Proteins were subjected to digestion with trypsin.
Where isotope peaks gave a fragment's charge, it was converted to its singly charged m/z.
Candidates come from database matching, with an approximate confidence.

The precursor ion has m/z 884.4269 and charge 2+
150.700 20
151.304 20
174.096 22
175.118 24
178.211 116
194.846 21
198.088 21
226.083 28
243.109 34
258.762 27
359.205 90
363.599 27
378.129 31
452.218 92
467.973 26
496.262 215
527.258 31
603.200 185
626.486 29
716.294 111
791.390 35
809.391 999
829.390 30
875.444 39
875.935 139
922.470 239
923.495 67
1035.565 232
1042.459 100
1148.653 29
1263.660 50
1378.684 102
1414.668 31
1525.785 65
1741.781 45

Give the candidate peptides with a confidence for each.
  QNFDDLLIPTDHPSR (0.90)

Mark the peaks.
y7 809.391 | y8 922.470 | y9 1035.565 | y4 496.262 | b5-NH3 603.200 | parent-NH3++ 875.935 | b6-NH3 716.294 | y12 1378.684 | y3 359.205 | y13 1525.785 | y11 1263.660 | parent-H2O++ 875.444 | y7-H2O 791.390 | b2 243.109 | int FDD 378.129 | y10 1148.653 | b2-NH3 226.083 | y1 175.118

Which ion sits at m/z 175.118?
Ion: y1. m/z: 175.118. Corresponds to the last residue (R), charge 1+.

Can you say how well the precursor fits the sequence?
The calculated m/z comes out at 884.4367, for an error of -11.0 ppm.